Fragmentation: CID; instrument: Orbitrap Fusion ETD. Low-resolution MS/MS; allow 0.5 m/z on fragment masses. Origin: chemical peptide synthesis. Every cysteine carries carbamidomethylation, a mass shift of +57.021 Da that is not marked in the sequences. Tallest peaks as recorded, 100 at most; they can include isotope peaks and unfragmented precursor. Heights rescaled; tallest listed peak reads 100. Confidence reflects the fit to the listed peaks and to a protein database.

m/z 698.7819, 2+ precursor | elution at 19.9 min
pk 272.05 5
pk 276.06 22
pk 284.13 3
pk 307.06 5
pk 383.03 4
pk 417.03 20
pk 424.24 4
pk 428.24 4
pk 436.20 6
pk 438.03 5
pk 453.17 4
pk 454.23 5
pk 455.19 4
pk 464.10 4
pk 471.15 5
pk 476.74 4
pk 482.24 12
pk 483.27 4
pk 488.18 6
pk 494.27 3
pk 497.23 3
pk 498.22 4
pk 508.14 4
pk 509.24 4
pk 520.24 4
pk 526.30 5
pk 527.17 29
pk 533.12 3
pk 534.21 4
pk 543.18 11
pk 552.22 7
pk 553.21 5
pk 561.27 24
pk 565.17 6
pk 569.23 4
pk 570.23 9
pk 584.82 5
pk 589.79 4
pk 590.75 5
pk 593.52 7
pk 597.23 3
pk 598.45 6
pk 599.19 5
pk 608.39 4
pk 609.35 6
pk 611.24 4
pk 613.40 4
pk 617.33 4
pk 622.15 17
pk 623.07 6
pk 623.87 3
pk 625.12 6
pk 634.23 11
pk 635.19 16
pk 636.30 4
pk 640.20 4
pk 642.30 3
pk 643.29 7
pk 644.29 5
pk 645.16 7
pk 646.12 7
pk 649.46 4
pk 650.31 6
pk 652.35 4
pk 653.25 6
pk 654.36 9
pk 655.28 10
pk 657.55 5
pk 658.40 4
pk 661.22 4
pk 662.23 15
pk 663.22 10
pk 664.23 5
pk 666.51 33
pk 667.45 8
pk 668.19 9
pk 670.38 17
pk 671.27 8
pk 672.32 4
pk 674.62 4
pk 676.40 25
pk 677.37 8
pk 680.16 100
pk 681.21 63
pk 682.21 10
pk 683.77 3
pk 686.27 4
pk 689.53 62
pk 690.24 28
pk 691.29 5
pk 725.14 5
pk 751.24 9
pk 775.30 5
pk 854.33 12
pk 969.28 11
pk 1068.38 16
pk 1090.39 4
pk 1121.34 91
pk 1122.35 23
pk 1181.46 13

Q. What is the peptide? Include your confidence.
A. M(+15.99)QPCLEGEECK (prob. 99%)

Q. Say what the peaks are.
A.
276.06 → b2+
307.06 → y2+
436.20 → y3+
533.12 → b4+
561.27 → y9++
565.17 → y4+
622.15 → y5+
623.07 → y5+ isotope
646.12 → b5+
689.53 → prec-H2O++
751.24 → y6+
775.30 → b6+
1090.39 → b9+
1121.34 → y9+
1122.35 → y9+ isotope

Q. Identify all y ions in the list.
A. y2, y3, y4, y5, y6 and y9.

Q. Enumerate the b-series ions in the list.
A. b2, b4, b5, b6 and b9.